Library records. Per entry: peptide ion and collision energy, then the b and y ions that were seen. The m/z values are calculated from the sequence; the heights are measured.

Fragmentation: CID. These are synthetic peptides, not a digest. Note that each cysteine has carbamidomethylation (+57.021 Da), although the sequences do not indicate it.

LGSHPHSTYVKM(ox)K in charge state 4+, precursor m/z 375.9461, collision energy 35
  m/z: 147.113 | height: 1 | id: y1
  m/z: 147.578 | height: 1 | id: y2 2+
  m/z: 171.113 | height: 1 | id: b2
  m/z: 198.106 | height: 1 | id: b4 2+
  m/z: 210.443 | height: 1 | id: b6 3+
  m/z: 211.625 | height: 1 | id: y3 2+
  m/z: 239.454 | height: 1 | id: b7 3+
  m/z: 258.145 | height: 1 | id: b3
  m/z: 261.159 | height: 1 | id: y4 2+
  m/z: 291.490 | height: 1 | id: y7 3+
  m/z: 294.148 | height: 1 | id: y2
  m/z: 315.161 | height: 1 | id: b6 2+
  m/z: 337.176 | height: 1 | id: y8 3+
  m/z: 342.691 | height: 1 | id: y5 2+
  m/z: 369.527 | height: 23 | id: y9 3+
  m/z: 393.215 | height: 1 | id: y6 2+
  m/z: 395.204 | height: 3 | id: b4
  m/z: 409.201 | height: 1 | id: b8 2+
  m/z: 415.213 | height: 5 | id: y10 3+
  m/z: 422.243 | height: 1 | id: y3
  m/z: 436.731 | height: 3 | id: y7 2+
  m/z: 444.224 | height: 15 | id: y11 3+
  m/z: 452.224 | height: 2 | id: b12 3+
  m/z: 463.231 | height: 100 | id: y12 3+
  m/z: 490.733 | height: 1 | id: b9 2+
  m/z: 505.260 | height: 1 | id: y8 2+
  m/z: 521.312 | height: 1 | id: y4
  m/z: 540.267 | height: 1 | id: b10 2+
  m/z: 553.787 | height: 8 | id: y9 2+
  m/z: 604.315 | height: 1 | id: b11 2+
  m/z: 622.316 | height: 1 | id: y10 2+
  m/z: 629.315 | height: 1 | id: b6
  m/z: 684.375 | height: 1 | id: y5
  m/z: 716.347 | height: 1 | id: b7
  m/z: 785.423 | height: 1 | id: y6
  m/z: 817.395 | height: 1 | id: b8
  m/z: 872.455 | height: 1 | id: y7
  m/z: 980.458 | height: 1 | id: b9
  m/z: 1009.514 | height: 1 | id: y8
  m/z: 1079.527 | height: 1 | id: b10

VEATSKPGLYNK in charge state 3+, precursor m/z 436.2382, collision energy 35
  m/z: 131.081 | height: 1 | id: y2 2+
  m/z: 147.113 | height: 1 | id: y1
  m/z: 229.118 | height: 13 | id: b2
  m/z: 261.156 | height: 1 | id: y2
  m/z: 269.155 | height: 1 | id: y4 2+
  m/z: 297.666 | height: 1 | id: y5 2+
  m/z: 300.155 | height: 2 | id: b3
  m/z: 308.669 | height: 1 | id: b6 2+
  m/z: 346.192 | height: 2 | id: y6 2+
  m/z: 357.195 | height: 1 | id: b7 2+
  m/z: 385.706 | height: 1 | id: b8 2+
  m/z: 401.203 | height: 1 | id: b4
  m/z: 410.240 | height: 1 | id: y7 2+
  m/z: 442.248 | height: 1 | id: b9 2+
  m/z: 453.756 | height: 3 | id: y8 2+
  m/z: 488.235 | height: 1 | id: b5
  m/z: 504.280 | height: 6 | id: y9 2+
  m/z: 523.779 | height: 1 | id: b10 2+
  m/z: 537.303 | height: 1 | id: y4
  m/z: 539.798 | height: 100 | id: y10 2+
  m/z: 580.801 | height: 1 | id: b11 2+
  m/z: 594.325 | height: 1 | id: y5
  m/z: 604.320 | height: 8 | id: y11 2+
  m/z: 616.330 | height: 1 | id: b6
  m/z: 691.377 | height: 1 | id: y6
  m/z: 713.383 | height: 1 | id: b7
  m/z: 770.404 | height: 1 | id: b8
  m/z: 819.472 | height: 1 | id: y7
  m/z: 883.488 | height: 1 | id: b9
  m/z: 906.504 | height: 1 | id: y8
  m/z: 1007.552 | height: 1 | id: y9
  m/z: 1046.552 | height: 1 | id: b10
  m/z: 1160.595 | height: 1 | id: b11

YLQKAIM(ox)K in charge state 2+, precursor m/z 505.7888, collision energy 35
  m/z: 147.113 | height: 14 | id: y1
  m/z: 267.158 | height: 5 | id: b4 2+
  m/z: 277.155 | height: 33 | id: b2
  m/z: 294.148 | height: 24 | id: y2
  m/z: 359.218 | height: 100 | id: b6 2+
  m/z: 367.715 | height: 21 | id: y6 2+
  m/z: 405.213 | height: 26 | id: b3
  m/z: 407.232 | height: 17 | id: y3
  m/z: 424.257 | height: 84 | id: y7 2+
  m/z: 432.736 | height: 14 | id: b7 2+
  m/z: 478.269 | height: 71 | id: y4
  m/z: 533.308 | height: 7 | id: b4
  m/z: 604.345 | height: 23 | id: b5
  m/z: 606.364 | height: 54 | id: y5
  m/z: 717.429 | height: 57 | id: b6
  m/z: 734.423 | height: 95 | id: y6
  m/z: 847.507 | height: 18 | id: y7
  m/z: 864.465 | height: 62 | id: b7

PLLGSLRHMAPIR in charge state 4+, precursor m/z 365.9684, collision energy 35
  m/z: 175.119 | height: 5 | id: y1
  m/z: 193.132 | height: 25 | id: y3 2+
  m/z: 211.144 | height: 6 | id: b2
  m/z: 228.650 | height: 1 | id: y4 2+
  m/z: 242.136 | height: 1 | id: y6 3+
  m/z: 288.203 | height: 7 | id: y2
  m/z: 292.180 | height: 4 | id: b8 3+
  m/z: 294.169 | height: 4 | id: y7 3+
  m/z: 294.170 | height: 4 | id: y5 2+
  m/z: 324.228 | height: 1 | id: b3
  m/z: 335.860 | height: 48 | id: b9 3+
  m/z: 359.539 | height: 84 | id: b10 3+
  m/z: 360.875 | height: 1 | id: y9 3+
  m/z: 369.237 | height: 1 | id: b7 2+
  m/z: 379.882 | height: 2 | id: y10 3+
  m/z: 381.250 | height: 1 | id: b4
  m/z: 385.256 | height: 100 | id: y3
  m/z: 391.890 | height: 1 | id: b11 3+
  m/z: 417.577 | height: 43 | id: y11 3+
  m/z: 429.585 | height: 1 | id: b12 3+
  m/z: 437.767 | height: 97 | id: b8 2+
  m/z: 440.750 | height: 1 | id: y7 2+
  m/z: 455.271 | height: 23 | id: y12 3+
  m/z: 456.293 | height: 6 | id: y4
  m/z: 468.282 | height: 1 | id: b5
  m/z: 497.292 | height: 1 | id: y8 2+
  m/z: 503.287 | height: 36 | id: b9 2+
  m/z: 538.805 | height: 26 | id: b10 2+
  m/z: 540.808 | height: 2 | id: y9 2+
  m/z: 569.319 | height: 11 | id: y10 2+
  m/z: 581.366 | height: 1 | id: b6
  m/z: 587.332 | height: 1 | id: b11 2+
  m/z: 587.333 | height: 1 | id: y5
  m/z: 682.403 | height: 1 | id: y12 2+
  m/z: 737.467 | height: 1 | id: b7
  m/z: 874.526 | height: 1 | id: b8

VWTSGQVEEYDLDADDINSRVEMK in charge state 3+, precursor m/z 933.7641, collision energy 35
  m/z: 278.153 | height: 1 | id: y2
  m/z: 286.155 | height: 2 | id: b2
  m/z: 375.202 | height: 1 | id: y6 2+
  m/z: 387.203 | height: 1 | id: b3
  m/z: 407.196 | height: 1 | id: y3
  m/z: 432.224 | height: 1 | id: y7 2+
  m/z: 474.235 | height: 1 | id: b4
  m/z: 488.766 | height: 2 | id: y8 2+
  m/z: 506.264 | height: 1 | id: y4
  m/z: 531.256 | height: 1 | id: b5
  m/z: 546.279 | height: 2 | id: y9 2+
  m/z: 639.311 | height: 3 | id: y11 2+
  m/z: 659.315 | height: 2 | id: b6
  m/z: 662.365 | height: 1 | id: y5
  m/z: 696.825 | height: 2 | id: y12 2+
  m/z: 749.397 | height: 1 | id: y6
  m/z: 753.367 | height: 4 | id: y13 2+
  m/z: 758.383 | height: 3 | id: b7
  m/z: 810.880 | height: 2 | id: y14 2+
  m/z: 863.440 | height: 2 | id: y7
  m/z: 887.426 | height: 2 | id: b8
  m/z: 892.412 | height: 8 | id: y15 2+
  m/z: 956.933 | height: 6 | id: y16 2+
  m/z: 976.524 | height: 1 | id: y8
  m/z: 1016.468 | height: 1 | id: b9
  m/z: 1021.455 | height: 22 | id: y17 2+
  m/z: 1070.989 | height: 16 | id: y18 2+
  m/z: 1091.551 | height: 1 | id: y9
  m/z: 1135.018 | height: 5 | id: y19 2+
  m/z: 1147.514 | height: 1 | id: b20 2+
  m/z: 1163.529 | height: 21 | id: y20 2+
  m/z: 1197.048 | height: 1 | id: b21 2+
  m/z: 1206.578 | height: 1 | id: y10
  m/z: 1257.569 | height: 100 | id: y22 2+
  m/z: 1261.570 | height: 1 | id: b22 2+
  m/z: 1277.615 | height: 3 | id: y11
  m/z: 1294.559 | height: 1 | id: b11
  m/z: 1327.090 | height: 4 | id: b23 2+
  m/z: 1350.608 | height: 2 | id: y23 2+
  m/z: 1392.642 | height: 1 | id: y12
  m/z: 1407.643 | height: 1 | id: b12
  m/z: 1505.726 | height: 1 | id: y13
  m/z: 1522.670 | height: 1 | id: b13
  m/z: 1593.707 | height: 1 | id: b14
  m/z: 1620.753 | height: 1 | id: y14
  m/z: 1708.734 | height: 1 | id: b15
  m/z: 1783.817 | height: 1 | id: y15
  m/z: 1823.761 | height: 1 | id: b16

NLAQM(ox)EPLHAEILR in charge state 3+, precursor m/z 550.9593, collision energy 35
  m/z: 175.119 | height: 2 | id: y1
  m/z: 201.147 | height: 2 | id: y3 2+
  m/z: 228.134 | height: 10 | id: b2
  m/z: 265.668 | height: 1 | id: y4 2+
  m/z: 288.203 | height: 2 | id: y2
  m/z: 299.171 | height: 5 | id: b3
  m/z: 301.187 | height: 1 | id: y5 2+
  m/z: 401.287 | height: 1 | id: y3
  m/z: 426.259 | height: 2 | id: y7 2+
  m/z: 427.230 | height: 2 | id: b4
  m/z: 525.755 | height: 3 | id: b9 2+
  m/z: 530.330 | height: 12 | id: y4
  m/z: 539.306 | height: 25 | id: y9 2+
  m/z: 561.274 | height: 3 | id: b10 2+
  m/z: 574.265 | height: 2 | id: b5
  m/z: 601.367 | height: 8 | id: y5
  m/z: 612.824 | height: 6 | id: y10 2+
  m/z: 625.795 | height: 2 | id: b11 2+
  m/z: 676.853 | height: 17 | id: y11 2+
  m/z: 682.337 | height: 2 | id: b12 2+
  m/z: 703.308 | height: 3 | id: b6
  m/z: 712.372 | height: 100 | id: y12 2+
  m/z: 738.426 | height: 1 | id: y6
  m/z: 738.879 | height: 1 | id: b13 2+
  m/z: 800.361 | height: 1 | id: b7
  m/z: 851.510 | height: 1 | id: y7
  m/z: 913.445 | height: 1 | id: b8
  m/z: 948.562 | height: 1 | id: y8
  m/z: 1077.605 | height: 1 | id: y9
  m/z: 1121.541 | height: 1 | id: b10
  m/z: 1224.641 | height: 1 | id: y10

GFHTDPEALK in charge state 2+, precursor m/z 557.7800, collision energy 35
  m/z: 205.097 | height: 1 | id: b2
  m/z: 260.197 | height: 5 | id: y2
  m/z: 279.168 | height: 1 | id: y5 2+
  m/z: 328.145 | height: 1 | id: b6 2+
  m/z: 331.234 | height: 19 | id: y3
  m/z: 342.156 | height: 21 | id: b3
  m/z: 387.206 | height: 1 | id: y7 2+
  m/z: 392.667 | height: 1 | id: b7 2+
  m/z: 428.185 | height: 4 | id: b8 2+
  m/z: 443.204 | height: 9 | id: b4
  m/z: 455.735 | height: 100 | id: y8 2+
  m/z: 460.277 | height: 1 | id: y4
  m/z: 484.727 | height: 4 | id: b9 2+
  m/z: 529.269 | height: 22 | id: y9 2+
  m/z: 655.283 | height: 1 | id: b6
  m/z: 672.356 | height: 16 | id: y6
  m/z: 773.404 | height: 48 | id: y7
  m/z: 784.326 | height: 11 | id: b7
  m/z: 855.363 | height: 11 | id: b8
  m/z: 910.463 | height: 4 | id: y8
  m/z: 968.447 | height: 19 | id: b9
  m/z: 1057.531 | height: 1 | id: y9

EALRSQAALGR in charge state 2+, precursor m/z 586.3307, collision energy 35
  m/z: 175.119 | height: 3 | id: y1
  m/z: 201.087 | height: 2 | id: b2
  m/z: 232.140 | height: 7 | id: y2
  m/z: 244.153 | height: 1 | id: y5 2+
  m/z: 279.156 | height: 1 | id: b5 2+
  m/z: 308.182 | height: 1 | id: y6 2+
  m/z: 314.171 | height: 1 | id: b3
  m/z: 343.185 | height: 1 | id: b6 2+
  m/z: 345.224 | height: 8 | id: y3
  m/z: 378.704 | height: 1 | id: b7 2+
  m/z: 414.222 | height: 1 | id: b8 2+
  m/z: 416.262 | height: 12 | id: y4
  m/z: 429.749 | height: 4 | id: y8 2+
  m/z: 470.272 | height: 11 | id: b4
  m/z: 486.291 | height: 6 | id: y9 2+
  m/z: 487.299 | height: 15 | id: y5
  m/z: 499.275 | height: 1 | id: b10 2+
  m/z: 521.809 | height: 100 | id: y10 2+
  m/z: 557.304 | height: 3 | id: b5
  m/z: 615.357 | height: 9 | id: y6
  m/z: 685.363 | height: 7 | id: b6
  m/z: 702.389 | height: 45 | id: y7
  m/z: 756.400 | height: 7 | id: b7
  m/z: 827.437 | height: 19 | id: b8
  m/z: 858.490 | height: 1 | id: y8
  m/z: 940.521 | height: 17 | id: b9
  m/z: 971.574 | height: 1 | id: y9
  m/z: 997.543 | height: 18 | id: b10
  m/z: 1042.612 | height: 1 | id: y10

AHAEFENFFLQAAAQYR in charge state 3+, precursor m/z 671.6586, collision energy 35
  m/z: 209.103 | height: 1 | id: b2
  m/z: 269.143 | height: 1 | id: y4 2+
  m/z: 280.140 | height: 2 | id: b3
  m/z: 338.182 | height: 22 | id: y2
  m/z: 340.180 | height: 2 | id: y6 2+
  m/z: 343.151 | height: 1 | id: b6 2+
  m/z: 400.172 | height: 1 | id: b7 2+
  m/z: 404.209 | height: 8 | id: y7 2+
  m/z: 409.183 | height: 2 | id: b4
  m/z: 460.751 | height: 11 | id: y8 2+
  m/z: 466.241 | height: 33 | id: y3
  m/z: 473.706 | height: 4 | id: b8 2+
  m/z: 534.285 | height: 5 | id: y9 2+
  m/z: 537.278 | height: 73 | id: y4
  m/z: 547.241 | height: 13 | id: b9 2+
  m/z: 556.251 | height: 1 | id: b5
  m/z: 603.783 | height: 30 | id: b10 2+
  m/z: 607.819 | height: 3 | id: y10 2+
  m/z: 608.315 | height: 77 | id: y5
  m/z: 679.352 | height: 35 | id: y6
  m/z: 685.294 | height: 3 | id: b6
  m/z: 703.330 | height: 54 | id: b12 2+
  m/z: 729.362 | height: 1 | id: y12 2+
  m/z: 738.849 | height: 100 | id: b13 2+
  m/z: 774.367 | height: 26 | id: b14 2+
  m/z: 799.337 | height: 3 | id: b7
  m/z: 807.411 | height: 27 | id: y7
  m/z: 838.397 | height: 59 | id: b15 2+
  m/z: 919.928 | height: 41 | id: b16 2+
  m/z: 920.495 | height: 41 | id: y8
  m/z: 946.405 | height: 8 | id: b8
  m/z: 1067.563 | height: 3 | id: y9
  m/z: 1093.474 | height: 12 | id: b9
  m/z: 1206.558 | height: 5 | id: b10
  m/z: 1214.632 | height: 2 | id: y10
  m/z: 1334.616 | height: 1 | id: b11
  m/z: 1405.654 | height: 1 | id: b12

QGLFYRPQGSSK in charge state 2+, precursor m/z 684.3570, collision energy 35
  m/z: 234.145 | height: 13 | id: y2
  m/z: 299.171 | height: 45 | id: b3
  m/z: 302.158 | height: 2 | id: y6 2+
  m/z: 321.177 | height: 13 | id: y3
  m/z: 378.198 | height: 28 | id: y4
  m/z: 380.209 | height: 1 | id: y7 2+
  m/z: 383.206 | height: 2 | id: b6 2+
  m/z: 446.240 | height: 8 | id: b4
  m/z: 461.741 | height: 10 | id: y8 2+
  m/z: 495.761 | height: 2 | id: b8 2+
  m/z: 506.257 | height: 3 | id: y5
  m/z: 524.272 | height: 2 | id: b9 2+
  m/z: 535.275 | height: 42 | id: y9 2+
  m/z: 567.788 | height: 11 | id: b10 2+
  m/z: 591.817 | height: 54 | id: y10 2+
  m/z: 603.310 | height: 100 | id: y6
  m/z: 609.303 | height: 5 | id: b5
  m/z: 611.304 | height: 95 | id: b11 2+
  m/z: 620.328 | height: 54 | id: y11 2+
  m/z: 759.411 | height: 65 | id: y7
  m/z: 765.404 | height: 53 | id: b6
  m/z: 862.457 | height: 5 | id: b7
  m/z: 922.474 | height: 93 | id: y8
  m/z: 990.516 | height: 27 | id: b8
  m/z: 1047.537 | height: 13 | id: b9
  m/z: 1069.542 | height: 78 | id: y9
  m/z: 1134.569 | height: 25 | id: b10
  m/z: 1182.627 | height: 11 | id: y10
  m/z: 1221.601 | height: 26 | id: b11
  m/z: 1239.648 | height: 19 | id: y11

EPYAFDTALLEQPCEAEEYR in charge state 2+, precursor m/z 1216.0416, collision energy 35
  m/z: 338.182 | height: 1 | id: y2
  m/z: 390.166 | height: 1 | id: b3
  m/z: 461.203 | height: 1 | id: b4
  m/z: 467.225 | height: 2 | id: y3
  m/z: 596.267 | height: 2 | id: y4
  m/z: 608.271 | height: 1 | id: b5
  m/z: 655.770 | height: 1 | id: y10 2+
  m/z: 667.305 | height: 4 | id: y5
  m/z: 712.312 | height: 1 | id: y11 2+
  m/z: 723.298 | height: 1 | id: b6
  m/z: 768.854 | height: 1 | id: y12 2+
  m/z: 796.347 | height: 2 | id: y6
  m/z: 804.372 | height: 1 | id: y13 2+
  m/z: 824.346 | height: 1 | id: b7
  m/z: 854.896 | height: 1 | id: y14 2+
  m/z: 895.383 | height: 5 | id: b8
  m/z: 912.409 | height: 1 | id: y15 2+
  m/z: 956.378 | height: 3 | id: y7
  m/z: 985.944 | height: 1 | id: y16 2+
  m/z: 1008.467 | height: 12 | id: b9
  m/z: 1021.462 | height: 1 | id: y17 2+
  m/z: 1053.431 | height: 100 | id: y8
  m/z: 1102.994 | height: 1 | id: y18 2+
  m/z: 1121.551 | height: 15 | id: b10
  m/z: 1151.520 | height: 2 | id: y19 2+
  m/z: 1181.489 | height: 48 | id: y9
  m/z: 1250.594 | height: 11 | id: b11
  m/z: 1310.532 | height: 54 | id: y10
  m/z: 1378.652 | height: 19 | id: b12
  m/z: 1423.616 | height: 45 | id: y11
  m/z: 1475.705 | height: 1 | id: b13
  m/z: 1536.700 | height: 23 | id: y12
  m/z: 1607.737 | height: 10 | id: y13
  m/z: 1635.736 | height: 1 | id: b14
  m/z: 1708.785 | height: 8 | id: y14
  m/z: 1764.779 | height: 1 | id: b15
  m/z: 1823.812 | height: 6 | id: y15
  m/z: 1835.816 | height: 1 | id: b16
  m/z: 1964.858 | height: 1 | id: b17
  m/z: 1970.880 | height: 3 | id: y16

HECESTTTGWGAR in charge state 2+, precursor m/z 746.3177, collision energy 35
  m/z: 246.156 | height: 1 | id: y2
  m/z: 267.109 | height: 24 | id: b2
  m/z: 303.178 | height: 7 | id: y3
  m/z: 324.167 | height: 1 | id: y6 2+
  m/z: 372.634 | height: 1 | id: b6 2+
  m/z: 423.158 | height: 1 | id: b7 2+
  m/z: 425.214 | height: 1 | id: y8 2+
  m/z: 427.139 | height: 3 | id: b3
  m/z: 489.257 | height: 5 | id: y4
  m/z: 502.193 | height: 1 | id: b9 2+
  m/z: 533.252 | height: 1 | id: y10 2+
  m/z: 546.278 | height: 16 | id: y5
  m/z: 556.182 | height: 13 | id: b4
  m/z: 595.233 | height: 1 | id: b10 2+
  m/z: 613.267 | height: 1 | id: y11 2+
  m/z: 623.743 | height: 2 | id: b11 2+
  m/z: 643.214 | height: 5 | id: b5
  m/z: 647.326 | height: 14 | id: y6
  m/z: 659.262 | height: 2 | id: b12 2+
  m/z: 677.788 | height: 2 | id: y12 2+
  m/z: 748.374 | height: 1 | id: y7
  m/z: 845.309 | height: 3 | id: b7
  m/z: 849.421 | height: 17 | id: y8
  m/z: 936.453 | height: 37 | id: y9
  m/z: 946.357 | height: 5 | id: b8
  m/z: 1003.379 | height: 3 | id: b9
  m/z: 1065.496 | height: 31 | id: y10
  m/z: 1189.458 | height: 8 | id: b10
  m/z: 1225.527 | height: 100 | id: y11
  m/z: 1246.479 | height: 1 | id: b11
  m/z: 1317.516 | height: 3 | id: b12
  m/z: 1354.569 | height: 26 | id: y12

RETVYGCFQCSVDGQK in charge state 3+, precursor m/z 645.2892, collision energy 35
  m/z: 224.114 | height: 1 | id: y4 2+
  m/z: 243.637 | height: 1 | id: b4 2+
  m/z: 275.171 | height: 2 | id: y2
  m/z: 286.151 | height: 3 | id: b2
  m/z: 317.164 | height: 1 | id: y6 2+
  m/z: 325.169 | height: 2 | id: b5 2+
  m/z: 332.193 | height: 23 | id: y3
  m/z: 353.680 | height: 5 | id: b6 2+
  m/z: 387.199 | height: 4 | id: b3
  m/z: 397.179 | height: 24 | id: y7 2+
  m/z: 433.695 | height: 14 | id: b7 2+
  m/z: 447.220 | height: 49 | id: y4
  m/z: 461.208 | height: 38 | id: y8 2+
  m/z: 486.267 | height: 35 | id: b4
  m/z: 507.229 | height: 37 | id: b8 2+
  m/z: 534.743 | height: 39 | id: y9 2+
  m/z: 546.288 | height: 17 | id: y5
  m/z: 571.258 | height: 94 | id: b9 2+
  m/z: 614.758 | height: 12 | id: y10 2+
  m/z: 633.320 | height: 98 | id: y6
  m/z: 649.330 | height: 11 | id: b5
  m/z: 651.274 | height: 11 | id: b10 2+
  m/z: 694.790 | height: 17 | id: b11 2+
  m/z: 706.352 | height: 16 | id: b6
  m/z: 724.800 | height: 21 | id: y12 2+
  m/z: 744.324 | height: 35 | id: b12 2+
  m/z: 774.334 | height: 12 | id: y13 2+
  m/z: 793.351 | height: 100 | id: y7
  m/z: 801.837 | height: 62 | id: b13 2+
  m/z: 824.858 | height: 1 | id: y14 2+
  m/z: 830.348 | height: 9 | id: b14 2+
  m/z: 866.383 | height: 49 | id: b7
  m/z: 889.380 | height: 1 | id: y15 2+
  m/z: 894.377 | height: 96 | id: b15 2+
  m/z: 921.409 | height: 36 | id: y8
  m/z: 1013.451 | height: 20 | id: b8
  m/z: 1068.478 | height: 13 | id: y9
  m/z: 1141.510 | height: 12 | id: b9
  m/z: 1228.509 | height: 1 | id: y10
  m/z: 1285.530 | height: 1 | id: y11
  m/z: 1301.540 | height: 1 | id: b10
  m/z: 1388.572 | height: 1 | id: b11
  m/z: 1448.593 | height: 1 | id: y12
  m/z: 1487.641 | height: 1 | id: b12